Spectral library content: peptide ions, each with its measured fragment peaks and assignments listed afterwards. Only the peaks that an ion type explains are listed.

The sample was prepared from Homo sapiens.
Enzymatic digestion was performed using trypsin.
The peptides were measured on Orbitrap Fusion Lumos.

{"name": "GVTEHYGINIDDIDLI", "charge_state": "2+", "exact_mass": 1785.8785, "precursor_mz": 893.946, "msms": [[157.097, 115, "b2"], [201.123, 949, "VT internal"], [229.118, 625, "ID internal"], [231.060, 178, "DD internal"], [245.186, 319, "y2"], [344.144, 452, "IDD internal"], [459.174, 415, "DDID internal"], [524.249, 190, "b5"], [687.308, 383, "b6"], [744.333, 346, "b7"], [857.414, 689, "b8"], [971.463, 946, "b9"], [1084.538, 736, "b10"], [1199.570, 297, "b11"], [1314.599, 999, "b12"], [1427.683, 194, "b13"], [1525.694, 187, "b14-NH3"], [1542.700, 634, "b14"]]}
Assignment confidence: 0.99